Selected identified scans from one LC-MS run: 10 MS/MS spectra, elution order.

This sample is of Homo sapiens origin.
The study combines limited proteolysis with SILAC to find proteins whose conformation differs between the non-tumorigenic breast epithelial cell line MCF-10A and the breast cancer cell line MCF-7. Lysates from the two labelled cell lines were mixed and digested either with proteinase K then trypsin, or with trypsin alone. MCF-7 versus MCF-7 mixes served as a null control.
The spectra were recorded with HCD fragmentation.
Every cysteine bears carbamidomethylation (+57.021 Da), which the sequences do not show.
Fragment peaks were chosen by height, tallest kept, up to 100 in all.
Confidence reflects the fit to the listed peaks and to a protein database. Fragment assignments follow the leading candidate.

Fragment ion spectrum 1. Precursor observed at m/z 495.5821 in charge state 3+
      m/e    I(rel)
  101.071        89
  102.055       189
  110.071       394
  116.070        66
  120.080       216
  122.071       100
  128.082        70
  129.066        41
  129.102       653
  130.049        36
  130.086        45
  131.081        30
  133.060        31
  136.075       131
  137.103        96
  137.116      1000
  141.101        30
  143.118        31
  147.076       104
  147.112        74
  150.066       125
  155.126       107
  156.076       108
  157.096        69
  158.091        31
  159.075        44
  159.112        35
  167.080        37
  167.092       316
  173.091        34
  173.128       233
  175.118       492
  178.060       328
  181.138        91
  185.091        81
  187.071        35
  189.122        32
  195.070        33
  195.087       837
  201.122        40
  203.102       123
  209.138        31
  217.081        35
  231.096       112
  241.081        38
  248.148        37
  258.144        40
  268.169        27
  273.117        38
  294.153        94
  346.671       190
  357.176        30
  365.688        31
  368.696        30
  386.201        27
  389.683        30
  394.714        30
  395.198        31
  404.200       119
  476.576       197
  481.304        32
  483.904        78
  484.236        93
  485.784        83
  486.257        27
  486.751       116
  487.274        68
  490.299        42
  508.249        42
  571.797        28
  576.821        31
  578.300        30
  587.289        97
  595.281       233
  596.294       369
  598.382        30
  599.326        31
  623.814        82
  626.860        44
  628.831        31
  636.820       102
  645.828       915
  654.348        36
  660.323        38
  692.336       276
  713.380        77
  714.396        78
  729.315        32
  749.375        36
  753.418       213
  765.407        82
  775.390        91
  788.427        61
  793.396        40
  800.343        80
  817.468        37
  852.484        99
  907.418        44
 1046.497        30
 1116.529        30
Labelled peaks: 175.118 is y1+ +R | 508.249 is y4+ +AFD | 595.281 is y5+ +S | 692.336 is y6+ +P | 346.671 is y6++ | 907.418 is y9+ +GGT | 596.294 is y11++ +QR | 645.828 is y12++ +V | 476.576 is y13+++ +H | 195.087 is b2+ +GH | 294.153 is b3+ +V | 793.396 is b8+ | 158.091 is y1-NH3+ | 273.117 is y2-NH3+ | 1046.497 is y10-NH3+ | 587.289 is y11-H2O++ | 636.820 is y12-H2O++ | 404.200 is b4-H2O+ | 775.390 is b8-H2O+ | 167.092 is a2+ | 765.407 is a8+ | 131.081 is int GT-CO | 157.096 is int PS-CO | 159.075 is int GT | 167.080 is int PS-H2O | 185.091 is int PS | 357.176 is int TPSA | 101.071 is immonium Q | 110.071 is immonium H | 120.080 is immonium F
Proposed peptide: GHVQRGGTPSAFDR (99%)

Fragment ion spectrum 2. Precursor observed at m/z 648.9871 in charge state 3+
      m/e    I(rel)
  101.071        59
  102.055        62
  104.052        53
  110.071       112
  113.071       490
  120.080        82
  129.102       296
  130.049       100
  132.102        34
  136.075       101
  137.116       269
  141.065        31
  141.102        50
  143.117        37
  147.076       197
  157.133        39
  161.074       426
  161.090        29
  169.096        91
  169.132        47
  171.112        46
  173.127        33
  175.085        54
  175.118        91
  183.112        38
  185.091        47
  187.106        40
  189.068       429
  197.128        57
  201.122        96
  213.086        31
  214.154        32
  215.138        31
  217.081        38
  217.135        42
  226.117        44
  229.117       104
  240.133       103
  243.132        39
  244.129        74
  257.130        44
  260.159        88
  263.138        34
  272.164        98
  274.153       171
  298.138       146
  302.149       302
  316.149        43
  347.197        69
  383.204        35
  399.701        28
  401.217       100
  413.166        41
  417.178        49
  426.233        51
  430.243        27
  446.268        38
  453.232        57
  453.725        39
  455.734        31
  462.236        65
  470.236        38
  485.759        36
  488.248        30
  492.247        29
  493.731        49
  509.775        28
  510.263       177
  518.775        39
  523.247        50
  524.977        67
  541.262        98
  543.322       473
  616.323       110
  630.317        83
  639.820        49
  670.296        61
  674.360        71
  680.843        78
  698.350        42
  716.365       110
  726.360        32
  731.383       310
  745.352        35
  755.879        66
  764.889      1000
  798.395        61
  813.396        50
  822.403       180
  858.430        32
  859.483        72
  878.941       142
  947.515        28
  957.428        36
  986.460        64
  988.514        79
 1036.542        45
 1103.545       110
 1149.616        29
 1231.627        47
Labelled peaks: 175.118 is y1+ +R | 347.197 is y3+ +TA | 446.268 is y4+ +V | 543.322 is y5+ +P | 272.164 is y5++ | 674.360 is y6+ +M | 731.383 is y7+ +G | 859.483 is y8+ +K | 430.243 is y8++ | 988.514 is y9+ +E | 1103.545 is y10+ +D | 1231.627 is y11+ +K | 616.323 is y11++ | 680.843 is y12++ +E | 716.365 is y13++ +A | 764.889 is y14++ +P | 822.403 is y15++ +D | 878.941 is y16++ +L | 189.068 is b2+ +GM | 302.149 is b3+ +L | 417.178 is b4+ +D | 957.428 is b9+ | 485.759 is y9-H2O++ | 755.879 is y14-H2O++ | 813.396 is y15-H2O++ | 161.074 is a2+ | 274.153 is a3+ | 141.102 is int PA-CO | 169.096 is int PA | 169.132 is int PV-CO | 173.127 is int VT-CO | 183.112 is int VT-H2O | 185.091 is int DP-CO | 197.128 is int PV | 201.122 is int VT | 213.086 is int DP | 229.117 is int LD | 244.129 is int KD | 298.138 is int PAE | 413.166 is int DPAE | 426.233 is int PAEK | 541.262 is int PAEKD | 670.296 is int PAEKDE | 102.055 is immonium E | 104.052 is immonium M
Proposed peptide: GMLDPAEKDEKGMPVTAR (99%)

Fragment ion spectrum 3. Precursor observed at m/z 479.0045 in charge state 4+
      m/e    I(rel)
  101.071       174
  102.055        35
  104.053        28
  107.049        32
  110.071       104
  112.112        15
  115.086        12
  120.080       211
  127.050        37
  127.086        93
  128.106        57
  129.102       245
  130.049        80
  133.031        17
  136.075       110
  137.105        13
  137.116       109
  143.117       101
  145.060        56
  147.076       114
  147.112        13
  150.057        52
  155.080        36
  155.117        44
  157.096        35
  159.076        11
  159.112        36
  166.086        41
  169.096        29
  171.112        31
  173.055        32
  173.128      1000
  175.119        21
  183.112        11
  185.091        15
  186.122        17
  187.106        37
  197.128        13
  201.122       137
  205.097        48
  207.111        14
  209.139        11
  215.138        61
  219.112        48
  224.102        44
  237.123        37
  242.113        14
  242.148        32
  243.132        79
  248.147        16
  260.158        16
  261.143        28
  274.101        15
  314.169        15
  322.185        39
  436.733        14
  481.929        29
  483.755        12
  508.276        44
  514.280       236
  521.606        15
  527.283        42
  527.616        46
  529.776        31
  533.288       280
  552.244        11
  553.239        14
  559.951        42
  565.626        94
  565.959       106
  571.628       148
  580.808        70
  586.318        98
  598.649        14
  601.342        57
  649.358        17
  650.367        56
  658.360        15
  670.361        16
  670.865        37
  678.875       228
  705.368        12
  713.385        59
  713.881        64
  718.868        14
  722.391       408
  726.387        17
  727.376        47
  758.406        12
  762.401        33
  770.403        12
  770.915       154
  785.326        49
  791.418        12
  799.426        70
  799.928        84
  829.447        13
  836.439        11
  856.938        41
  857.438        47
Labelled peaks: 147.076 is y1+ +Q | 260.158 is y2+ +L | 601.342 is y6+ | 436.733 is y8++ +RD | 529.776 is y9++ +W | 586.318 is y10++ +L | 650.367 is y11++ +K | 678.875 is y12++ +G | 722.391 is y13++ +S | 481.929 is y13+++ | 770.915 is y14++ +P | 514.280 is y14+++ | 799.426 is y15++ +G | 533.288 is y15+++ | 856.938 is y16++ +D | 571.628 is y16+++ | 201.122 is b2+ +TV | 130.049 is y1-NH3+ | 242.148 is y2-H2O+ | 243.132 is y2-NH3+ | 314.169 is y3-NH3+ | 670.361 is y12-NH3++ | 713.385 is y13-H2O++ | 713.881 is y13-NH3++ | 762.401 is y14-NH3++ | 183.112 is b2-H2O+ | 173.128 is a2+ | 127.050 is int SG-H2O | 127.086 is int GP-CO | 145.060 is int SG | 155.080 is int GP | 157.096 is int PS-CO | 173.055 is int DG | 185.091 is int PS | 186.122 is int GK | 224.102 is int GPS-H2O | 242.113 is int GPS | 101.071 is immonium Q | 799.928 is y15++ M+1 | 857.438 is y16++ M+1
Proposed peptide: TVDGPSGKLWRDGRGALQ (99%)

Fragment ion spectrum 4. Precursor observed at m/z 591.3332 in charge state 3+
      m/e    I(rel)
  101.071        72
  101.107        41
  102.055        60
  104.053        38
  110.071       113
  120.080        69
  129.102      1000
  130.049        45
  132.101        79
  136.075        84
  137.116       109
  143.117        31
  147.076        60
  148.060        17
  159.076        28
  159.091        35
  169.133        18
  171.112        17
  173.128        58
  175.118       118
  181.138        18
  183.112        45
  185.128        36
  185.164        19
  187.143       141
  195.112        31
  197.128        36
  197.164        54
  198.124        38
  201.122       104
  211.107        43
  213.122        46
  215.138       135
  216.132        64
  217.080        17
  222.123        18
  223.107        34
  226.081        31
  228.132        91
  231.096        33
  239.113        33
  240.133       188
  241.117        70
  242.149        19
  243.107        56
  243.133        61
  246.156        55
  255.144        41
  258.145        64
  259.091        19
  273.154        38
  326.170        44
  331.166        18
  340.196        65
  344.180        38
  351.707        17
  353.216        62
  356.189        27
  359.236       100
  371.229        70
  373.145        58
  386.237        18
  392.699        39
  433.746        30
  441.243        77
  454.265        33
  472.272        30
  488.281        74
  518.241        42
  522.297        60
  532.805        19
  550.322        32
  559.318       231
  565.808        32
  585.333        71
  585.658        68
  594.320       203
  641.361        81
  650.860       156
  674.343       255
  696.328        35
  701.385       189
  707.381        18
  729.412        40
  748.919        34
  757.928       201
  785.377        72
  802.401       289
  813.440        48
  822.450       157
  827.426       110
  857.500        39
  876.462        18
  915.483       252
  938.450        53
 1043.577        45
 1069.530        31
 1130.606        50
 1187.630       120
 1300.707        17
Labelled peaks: 175.118 is y1+ +R | 246.156 is y2+ +A | 359.236 is y3+ +I | 488.281 is y4+ +E | 559.318 is y5+ +A | 674.343 is y6+ +D | 802.401 is y7+ +Q | 915.483 is y8+ +L | 1043.577 is y9+ +K | 522.297 is y9++ | 1130.606 is y10+ +S | 565.808 is y10++ | 1187.630 is y11+ +G | 594.320 is y11++ | 1300.707 is y12+ +I | 650.860 is y12++ | 701.385 is y13++ +T | 757.928 is y14++ +L | 822.450 is y15++ +E | 258.145 is b2+ +KE | 371.229 is b3+ +L | 472.272 is b4+ +T | 729.412 is b7+ +IGS | 857.500 is b8+ +K | 707.381 is b13++ | 785.377 is y7-NH3+ | 392.699 is y7-H2O++ | 748.919 is y14-H2O++ | 813.440 is y15-H2O++ | 240.133 is b2-H2O+ | 241.117 is b2-NH3+ | 353.216 is b3-H2O+ | 454.265 is b4-H2O+ | 101.107 is a1+ | 585.333 is p-H2O+++ | 585.658 is p-NH3+++ | 143.117 is int IG-CO | 171.112 is int IG | 185.128 is int IA | 187.143 is int LT-CO | 197.128 is int LT-H2O | 198.124 is int SK-H2O | 215.138 is int LT | 216.132 is int SK | 242.149 is int LQ | 243.133 is int EL | 255.144 is int GSK-H2O | 273.154 is int GSK | 326.170 is int ELT-H2O | 344.180 is int ELT | 386.237 is int IGSK | 101.071 is immonium Q | 102.055 is immonium E
Proposed peptide: KELTIGSKLQDAEIAR (99%)

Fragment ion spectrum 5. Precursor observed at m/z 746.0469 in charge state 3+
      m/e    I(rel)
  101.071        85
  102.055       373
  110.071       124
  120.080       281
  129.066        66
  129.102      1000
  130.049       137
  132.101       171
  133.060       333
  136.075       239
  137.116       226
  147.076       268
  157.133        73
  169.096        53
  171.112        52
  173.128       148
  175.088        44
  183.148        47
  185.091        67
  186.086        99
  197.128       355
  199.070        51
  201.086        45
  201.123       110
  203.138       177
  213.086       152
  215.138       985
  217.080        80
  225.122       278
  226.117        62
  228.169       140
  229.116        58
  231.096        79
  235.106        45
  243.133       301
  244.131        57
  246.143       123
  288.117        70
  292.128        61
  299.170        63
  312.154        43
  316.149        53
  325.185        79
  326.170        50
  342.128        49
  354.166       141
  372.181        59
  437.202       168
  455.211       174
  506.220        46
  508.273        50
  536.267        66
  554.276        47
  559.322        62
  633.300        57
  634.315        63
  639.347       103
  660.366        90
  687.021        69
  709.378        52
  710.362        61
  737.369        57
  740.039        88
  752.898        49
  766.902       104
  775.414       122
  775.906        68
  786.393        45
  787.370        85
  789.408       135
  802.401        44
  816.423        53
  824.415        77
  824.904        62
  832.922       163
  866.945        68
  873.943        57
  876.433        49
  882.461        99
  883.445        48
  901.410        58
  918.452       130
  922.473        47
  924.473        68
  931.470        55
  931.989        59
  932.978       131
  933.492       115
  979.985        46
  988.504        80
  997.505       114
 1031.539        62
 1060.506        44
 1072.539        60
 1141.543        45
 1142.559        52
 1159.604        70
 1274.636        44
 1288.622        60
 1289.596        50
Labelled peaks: 133.060 is y1+ +N | 246.143 is y2+ +I | 559.322 is y5+ +KGQ | 660.366 is y6+ +T | 789.408 is y7+ +E | 918.452 is y8+ +E | 1031.539 is y9+ +L | 1274.636 is y11+ +DK | 775.414 is y13++ +FK | 832.922 is y14++ +D | 882.461 is y15++ +V | 932.978 is y16++ +T | 997.505 is y17++ +E | 243.133 is b2+ +EL | 372.181 is b3+ +E | 931.989 is b16++ | 229.116 is y2-NH3+ | 901.410 is y8-NH3+ | 766.902 is y13-NH3++ | 824.415 is y14-NH3++ | 873.943 is y15-NH3++ | 924.473 is y16-NH3++ | 988.504 is y17-H2O++ | 225.122 is b2-H2O+ | 354.166 is b3-H2O+ | 455.211 is b4-H2O+ | 554.276 is b5-H2O+ | 102.055 is a1+ | 215.138 is a2+ | 740.039 is p-H2O+++ | 173.128 is int TV-CO | 186.086 is int GQ | 201.123 is int TV | 213.086 is int ET-H2O | 231.096 is int ET | 244.131 is int KD | 299.170 is int GQI | 316.149 is int TVD | 506.220 is int DFKD | 101.071 is immonium Q | 120.080 is immonium F
Proposed peptide: ELETVDFKDKLEETKGQIN (99%)

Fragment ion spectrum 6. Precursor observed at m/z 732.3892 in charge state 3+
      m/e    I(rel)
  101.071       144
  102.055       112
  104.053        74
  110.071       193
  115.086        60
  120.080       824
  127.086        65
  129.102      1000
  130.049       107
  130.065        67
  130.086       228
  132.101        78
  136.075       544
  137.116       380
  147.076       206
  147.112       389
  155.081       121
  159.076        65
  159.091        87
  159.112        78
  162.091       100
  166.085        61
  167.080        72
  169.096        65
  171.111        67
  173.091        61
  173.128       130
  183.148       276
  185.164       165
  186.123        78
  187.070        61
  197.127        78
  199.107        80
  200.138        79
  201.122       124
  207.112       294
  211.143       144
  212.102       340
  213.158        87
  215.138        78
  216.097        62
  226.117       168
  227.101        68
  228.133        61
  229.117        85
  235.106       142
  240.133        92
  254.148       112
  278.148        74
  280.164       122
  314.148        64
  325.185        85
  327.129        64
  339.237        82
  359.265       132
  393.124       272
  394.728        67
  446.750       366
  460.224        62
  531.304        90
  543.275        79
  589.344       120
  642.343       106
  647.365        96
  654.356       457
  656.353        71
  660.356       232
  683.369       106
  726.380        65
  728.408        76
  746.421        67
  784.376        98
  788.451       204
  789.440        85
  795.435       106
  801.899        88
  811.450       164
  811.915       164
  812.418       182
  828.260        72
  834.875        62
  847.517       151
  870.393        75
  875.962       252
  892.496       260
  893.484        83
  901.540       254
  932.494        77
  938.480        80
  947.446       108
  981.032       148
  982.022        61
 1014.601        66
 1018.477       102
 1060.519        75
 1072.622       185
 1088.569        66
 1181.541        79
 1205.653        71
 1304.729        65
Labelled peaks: 147.112 is y1+ +K | 359.265 is y3+ +LV | 531.304 is y5+ +GD | 660.356 is y6+ +E | 788.451 is y7+ +K | 394.728 is y7++ | 901.540 is y8+ +L | 1014.601 is y9+ +I | 589.344 is y10++ +Y | 811.915 is y14++ | 875.962 is y15++ +K | 932.494 is y16++ +L | 981.032 is y17++ +P | 654.356 is y17+++ | 683.369 is y18+++ +S | 235.106 is b2+ +FS | 1018.477 is b9+ | 1181.541 is b10+ +Y | 129.102 is y1-H2O+ | 130.086 is y1-NH3+ | 642.343 is y6-H2O+ | 314.148 is b3-H2O+ | 207.112 is a2+ | 726.380 is p-H2O+++ | 339.237 is int PLK | 101.071 is immonium Q | 102.055 is immonium E | 120.080 is immonium F | 136.075 is immonium Y | 812.418 is y14++ M+1
Proposed peptide: FSPLKSDQDYILKEGDLVK (99%)

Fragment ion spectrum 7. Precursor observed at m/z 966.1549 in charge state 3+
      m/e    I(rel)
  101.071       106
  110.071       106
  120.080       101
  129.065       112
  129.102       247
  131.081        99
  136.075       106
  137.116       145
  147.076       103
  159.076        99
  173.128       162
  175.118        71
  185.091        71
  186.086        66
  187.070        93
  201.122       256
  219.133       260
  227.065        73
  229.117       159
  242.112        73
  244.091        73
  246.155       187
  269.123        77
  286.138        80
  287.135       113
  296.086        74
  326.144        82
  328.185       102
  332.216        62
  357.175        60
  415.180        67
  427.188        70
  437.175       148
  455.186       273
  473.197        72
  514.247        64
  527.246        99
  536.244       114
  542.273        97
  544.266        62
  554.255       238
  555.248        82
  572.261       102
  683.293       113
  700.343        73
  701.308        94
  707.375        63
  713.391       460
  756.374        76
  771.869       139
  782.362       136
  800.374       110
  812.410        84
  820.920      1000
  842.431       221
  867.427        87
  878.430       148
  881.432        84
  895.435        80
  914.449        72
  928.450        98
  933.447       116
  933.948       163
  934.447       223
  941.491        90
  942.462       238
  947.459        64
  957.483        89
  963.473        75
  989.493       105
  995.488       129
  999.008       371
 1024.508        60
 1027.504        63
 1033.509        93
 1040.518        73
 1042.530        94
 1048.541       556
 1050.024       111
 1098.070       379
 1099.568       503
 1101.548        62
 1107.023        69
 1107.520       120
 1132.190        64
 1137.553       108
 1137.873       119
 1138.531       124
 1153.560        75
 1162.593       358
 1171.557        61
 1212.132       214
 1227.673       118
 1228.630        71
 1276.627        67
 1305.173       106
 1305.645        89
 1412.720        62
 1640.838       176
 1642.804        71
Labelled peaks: 175.118 is y1+ +R | 246.155 is y2+ +A | 713.391 is y6+ | 842.431 is y7+ +E | 941.491 is y8+ +V | 1099.568 is y10+ +GT | 1227.673 is y11+ +K | 1640.838 is y15+ | 820.920 is y15++ | 878.430 is y16++ +D | 942.462 is y17++ +Q | 999.008 is y18++ +I | 1048.541 is y19++ +V | 1098.070 is y20++ +V | 1162.593 is y21++ +E | 1212.132 is y22++ +V | 1305.173 is y24++ +GE | 129.065 is b2+ +GA | 186.086 is b3+ +G | 287.135 is b4+ +T | 473.197 is b6+ +GE | 572.261 is b7+ +V | 701.308 is b8+ +E | 800.374 is b9+ +V | 1027.504 is b21++ | 812.410 is y15-NH3++ | 933.447 is y17-H2O++ | 933.948 is y17-NH3++ | 269.123 is b4-H2O+ | 326.144 is b5-H2O+ | 455.186 is b6-H2O+ | 554.255 is b7-H2O+ | 683.293 is b8-H2O+ | 782.362 is b9-H2O+ | 881.432 is b10-H2O+ | 101.071 is a2+ | 544.266 is a7+ | 131.081 is int GT-CO | 159.076 is int GT | 173.128 is int TV-CO | 187.070 is int GE | 201.122 is int TV | 229.117 is int EV | 244.091 is int QD | 286.138 is int GEV | 328.185 is int VEV | 357.175 is int IQD | 415.180 is int GEVE | 542.273 is int PMGQK | 934.447 is y17-NH3++ M+1
Proposed peptide: GAGTGEVEVVIQDPMGQKGTVEPQLEAR selected as M+1 (90%)

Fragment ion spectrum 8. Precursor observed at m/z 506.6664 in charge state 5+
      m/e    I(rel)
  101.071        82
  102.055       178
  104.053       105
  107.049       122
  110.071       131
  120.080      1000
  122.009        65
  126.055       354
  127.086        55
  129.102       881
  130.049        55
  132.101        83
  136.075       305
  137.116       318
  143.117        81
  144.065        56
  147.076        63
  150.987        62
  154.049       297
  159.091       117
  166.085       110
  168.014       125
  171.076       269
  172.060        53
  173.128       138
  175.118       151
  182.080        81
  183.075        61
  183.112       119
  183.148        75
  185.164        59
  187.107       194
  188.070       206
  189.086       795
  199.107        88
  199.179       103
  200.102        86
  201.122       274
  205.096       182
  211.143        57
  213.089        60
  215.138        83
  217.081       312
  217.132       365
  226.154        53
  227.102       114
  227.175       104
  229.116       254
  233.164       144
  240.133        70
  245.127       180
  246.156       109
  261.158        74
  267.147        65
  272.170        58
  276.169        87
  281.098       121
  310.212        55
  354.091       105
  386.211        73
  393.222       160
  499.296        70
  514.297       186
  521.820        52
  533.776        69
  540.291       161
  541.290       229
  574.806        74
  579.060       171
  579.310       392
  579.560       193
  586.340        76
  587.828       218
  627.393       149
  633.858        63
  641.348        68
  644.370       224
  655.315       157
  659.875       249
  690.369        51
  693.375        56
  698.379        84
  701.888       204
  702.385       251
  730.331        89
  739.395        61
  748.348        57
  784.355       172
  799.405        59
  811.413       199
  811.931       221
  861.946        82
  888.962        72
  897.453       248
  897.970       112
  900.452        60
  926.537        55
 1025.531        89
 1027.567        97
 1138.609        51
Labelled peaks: 175.118 is y1+ +R | 246.156 is y2+ +A | 393.222 is y3+ +F | 540.291 is y4+ +F | 655.315 is y5+ +D | 784.355 is y6+ +E | 897.453 is y7+ +L | 1025.531 is y8+ +K | 1138.609 is y9+ +L | 633.858 is y10++ +K | 698.379 is y11++ +E | 811.413 is y13++ +PE | 541.290 is y13+++ | 861.946 is y14++ +T | 641.348 is y16+++ +KA | 690.369 is y17+++ +F | 739.395 is y18+++ +F | 217.081 is b2+ +SE | 888.962 is y15-NH3++ | 189.086 is a2+ | 102.055 is immonium E | 120.080 is immonium F
Proposed peptide: SEPFFKATPEEKLKLEDFFAR (99%)
Looks chimeric with: IDLFTDAIKLNPR (3+), giving 229.116 is b2+ | 272.170 is y2+ | 386.211 is y3+ | 499.296 is y4+ | 627.393 is y5+ | 926.537 is y8+

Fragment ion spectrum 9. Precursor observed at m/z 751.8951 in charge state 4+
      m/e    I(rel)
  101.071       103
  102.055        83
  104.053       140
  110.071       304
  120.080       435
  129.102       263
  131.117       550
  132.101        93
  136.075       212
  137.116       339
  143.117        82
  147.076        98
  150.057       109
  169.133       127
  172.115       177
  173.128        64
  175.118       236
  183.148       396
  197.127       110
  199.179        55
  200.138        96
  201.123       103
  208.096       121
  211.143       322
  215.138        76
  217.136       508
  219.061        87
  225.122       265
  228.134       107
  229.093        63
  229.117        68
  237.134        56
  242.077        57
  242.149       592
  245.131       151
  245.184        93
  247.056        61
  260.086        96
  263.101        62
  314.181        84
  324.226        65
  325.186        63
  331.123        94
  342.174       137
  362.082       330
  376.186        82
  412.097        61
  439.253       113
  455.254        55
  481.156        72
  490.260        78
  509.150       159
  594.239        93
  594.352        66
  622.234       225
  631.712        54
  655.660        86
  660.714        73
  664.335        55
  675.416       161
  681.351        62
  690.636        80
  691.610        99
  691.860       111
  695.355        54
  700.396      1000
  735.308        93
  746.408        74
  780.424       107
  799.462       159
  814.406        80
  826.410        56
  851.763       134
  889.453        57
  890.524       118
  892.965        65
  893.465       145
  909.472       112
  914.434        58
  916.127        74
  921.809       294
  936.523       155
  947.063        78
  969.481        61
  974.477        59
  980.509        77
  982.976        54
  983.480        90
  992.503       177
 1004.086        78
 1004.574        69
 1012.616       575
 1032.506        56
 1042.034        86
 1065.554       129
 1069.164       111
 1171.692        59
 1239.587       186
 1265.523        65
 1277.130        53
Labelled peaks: 175.118 is y1+ +R | 490.260 is y4+ +SLD | 700.396 is y6+ +PL | 799.462 is y7+ +V | 936.523 is y8+ +H | 1065.554 is y9+ +E | 826.410 is y14++ | 992.503 is y17++ +GFK | 1042.034 is y18++ +V | 1277.130 is y22++ | 851.763 is y22+++ | 889.453 is y23+++ +L | 921.809 is y24+++ +P | 691.610 is y24++++ | 242.149 is b2+ +LQ | 695.355 is y12-NH3++ | 225.122 is b2-NH3+ | 324.226 is int PLL | 342.174 is int NQV | 439.253 is int PLLD | 681.351 is int PLLDNQ | 101.071 is immonium Q | 102.055 is immonium E | 104.053 is immonium M | 110.071 is immonium H | 120.080 is immonium F | 691.860 is y24++++ M+1
Proposed peptide: LQPLLDNQVGFKNMQNVEHVPLSLDR (90%)

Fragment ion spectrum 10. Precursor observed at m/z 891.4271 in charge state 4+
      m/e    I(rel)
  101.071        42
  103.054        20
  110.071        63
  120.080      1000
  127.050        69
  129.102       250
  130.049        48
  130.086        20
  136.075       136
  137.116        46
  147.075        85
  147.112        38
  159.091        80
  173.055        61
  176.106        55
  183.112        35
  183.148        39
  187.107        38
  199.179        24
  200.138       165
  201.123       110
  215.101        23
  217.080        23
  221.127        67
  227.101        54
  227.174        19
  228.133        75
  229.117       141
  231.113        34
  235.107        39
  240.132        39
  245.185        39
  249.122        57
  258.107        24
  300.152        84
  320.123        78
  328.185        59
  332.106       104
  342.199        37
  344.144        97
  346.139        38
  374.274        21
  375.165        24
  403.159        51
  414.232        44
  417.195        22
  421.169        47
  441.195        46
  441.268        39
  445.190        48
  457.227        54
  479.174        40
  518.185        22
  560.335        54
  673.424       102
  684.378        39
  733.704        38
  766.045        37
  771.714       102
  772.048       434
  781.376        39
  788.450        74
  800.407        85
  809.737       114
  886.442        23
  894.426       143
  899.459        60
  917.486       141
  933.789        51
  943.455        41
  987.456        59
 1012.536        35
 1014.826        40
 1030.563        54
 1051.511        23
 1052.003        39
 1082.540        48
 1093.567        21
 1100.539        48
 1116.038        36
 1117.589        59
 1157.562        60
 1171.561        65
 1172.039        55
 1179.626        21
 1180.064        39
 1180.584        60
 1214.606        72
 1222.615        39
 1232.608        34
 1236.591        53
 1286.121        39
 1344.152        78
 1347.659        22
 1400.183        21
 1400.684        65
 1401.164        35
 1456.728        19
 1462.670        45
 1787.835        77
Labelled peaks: 147.112 is y1+ +K | 374.274 is y3+ +VK | 560.335 is y5+ +GE | 673.424 is y6+ +L | 788.450 is y7+ +D | 917.486 is y8+ +E | 1030.563 is y9+ +I | 1117.589 is y10+ +S | 1232.608 is y11+ +D | 1347.659 is y12+ +D | 1462.670 is y13+ +D | 781.376 is y14++ +V | 1787.835 is y16+ +PE | 894.426 is y16++ | 987.456 is y17++ +W | 1051.511 is y18++ +K | 1116.038 is y19++ +E | 1180.064 is y20++ +Q | 1236.591 is y21++ +I | 1286.121 is y22++ +V | 1400.183 is y24++ +ID | 933.789 is y24+++ | 1456.728 is y25++ +I | 173.055 is b2+ +GD | 320.123 is b3+ +F | 421.169 is b4+ +T | 129.102 is y1-H2O+ | 130.086 is y1-NH3+ | 899.459 is y8-H2O+ | 1214.606 is y11-H2O+ | 1171.561 is y20-NH3++ | 403.159 is b4-H2O+ | 518.185 is b5-H2O+ | 300.152 is int LGE | 328.185 is int IDV | 332.106 is int TDD | 342.199 is int DII | 344.144 is int DDI | 414.232 is int GEVK | 441.195 is int PEVD | 441.268 is int IIDV | 445.190 is int TDDI | 457.227 is int DDII | 479.174 is int DFTD | 101.071 is immonium Q | 120.080 is immonium F | 159.091 is immonium W | 1400.684 is y24++ M+1
Proposed peptide: GDFTDDIIDVIQEKWPEVDDDSIEDLGEVKK (99%)